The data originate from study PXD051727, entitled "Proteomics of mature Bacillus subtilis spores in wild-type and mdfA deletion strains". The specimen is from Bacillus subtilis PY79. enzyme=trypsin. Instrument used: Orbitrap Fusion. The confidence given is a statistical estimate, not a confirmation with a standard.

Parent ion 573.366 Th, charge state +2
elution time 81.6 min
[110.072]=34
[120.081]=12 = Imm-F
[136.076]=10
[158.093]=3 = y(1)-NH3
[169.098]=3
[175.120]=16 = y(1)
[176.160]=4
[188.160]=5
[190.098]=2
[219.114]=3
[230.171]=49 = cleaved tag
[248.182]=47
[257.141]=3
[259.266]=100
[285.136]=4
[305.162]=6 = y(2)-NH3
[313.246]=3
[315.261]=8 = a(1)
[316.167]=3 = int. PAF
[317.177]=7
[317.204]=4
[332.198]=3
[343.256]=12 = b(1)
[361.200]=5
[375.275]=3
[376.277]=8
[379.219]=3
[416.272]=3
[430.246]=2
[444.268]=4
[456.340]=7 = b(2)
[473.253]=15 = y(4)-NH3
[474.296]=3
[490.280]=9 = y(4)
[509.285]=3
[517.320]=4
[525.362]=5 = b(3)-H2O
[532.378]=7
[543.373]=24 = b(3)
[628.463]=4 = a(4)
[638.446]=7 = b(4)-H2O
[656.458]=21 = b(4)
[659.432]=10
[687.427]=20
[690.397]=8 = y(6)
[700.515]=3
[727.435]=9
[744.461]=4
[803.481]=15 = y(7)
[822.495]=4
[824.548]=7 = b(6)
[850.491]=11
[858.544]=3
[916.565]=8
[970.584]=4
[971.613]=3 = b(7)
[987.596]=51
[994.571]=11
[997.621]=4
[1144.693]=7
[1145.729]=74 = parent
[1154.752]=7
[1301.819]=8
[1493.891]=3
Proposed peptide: (tmt)-LLSIPAFR
ID confidence: 0.99
Close rivals: none found
Formula: C52[13C]4H93N12[15N]O12
Intensity explained: 41%
Backbone bonds with an ion: 6 of 7
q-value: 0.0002
Protein: Inner spore coat protein H-like protein (yisJ, O06723)
Location: 227-234
Species: Bacillus subtilis
Measured neutral mass: 1144.717 Da
Stretches of unproven order: P5-A6
Looks chimeric with: (tmt)-SVTGLYHFAILLPDRK(tmt), 4+, precursor 572.84. Ions: y(1) 376.277, b(2) 416.272, b(3) 517.320, y(2) 532.378, b(5) 687.427, y(4) 744.461, b(6) 850.491, y(8) 1154.752, y(9) 1301.819